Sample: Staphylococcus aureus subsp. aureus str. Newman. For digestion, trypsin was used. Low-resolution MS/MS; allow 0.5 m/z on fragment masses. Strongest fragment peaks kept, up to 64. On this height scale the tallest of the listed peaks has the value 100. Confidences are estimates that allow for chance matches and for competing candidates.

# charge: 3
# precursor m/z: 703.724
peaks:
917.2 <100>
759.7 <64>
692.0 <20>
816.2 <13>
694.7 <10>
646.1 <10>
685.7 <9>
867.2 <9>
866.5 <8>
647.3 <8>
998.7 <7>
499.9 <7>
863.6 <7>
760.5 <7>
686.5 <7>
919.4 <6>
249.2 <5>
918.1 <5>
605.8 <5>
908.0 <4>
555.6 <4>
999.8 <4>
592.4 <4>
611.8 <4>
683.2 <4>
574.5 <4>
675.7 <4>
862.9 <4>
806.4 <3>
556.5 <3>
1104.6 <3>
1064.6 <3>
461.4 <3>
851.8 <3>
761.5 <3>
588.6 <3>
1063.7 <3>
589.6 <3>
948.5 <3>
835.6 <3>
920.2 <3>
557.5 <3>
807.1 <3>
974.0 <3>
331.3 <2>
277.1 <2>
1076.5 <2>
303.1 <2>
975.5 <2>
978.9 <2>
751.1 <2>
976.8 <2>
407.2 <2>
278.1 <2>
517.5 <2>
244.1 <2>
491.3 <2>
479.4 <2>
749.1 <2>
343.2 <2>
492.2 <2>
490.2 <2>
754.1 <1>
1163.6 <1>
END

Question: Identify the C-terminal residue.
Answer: Arginine, i.e. R.

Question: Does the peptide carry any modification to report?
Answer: No modification to report.

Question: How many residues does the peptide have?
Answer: A total of 18 residues.

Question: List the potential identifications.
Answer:
- YITTILNYEPGDIVTIKR (confident, 99%)

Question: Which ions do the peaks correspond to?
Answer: 249.2 [a2], 277.1 [b2], 303.1 [y2], 499.9 [y9++], 592.4 [b5], 646.1 [y11++], 694.7 [y12-NH3++], 759.7 [y13++], 816.2 [y14++], 866.5 [y15++], 917.2 [y16++], 998.7 [y9], 999.8 [y9 13C]

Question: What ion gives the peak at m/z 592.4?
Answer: m/z 592.4, ion b5, the first 5 residues (YITTI), charge 1+.

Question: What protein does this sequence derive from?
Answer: Manganese transport regulator (feoA, A0A0H3K6K5), residues 140 to 157.

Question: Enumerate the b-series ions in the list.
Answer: b2 and b5.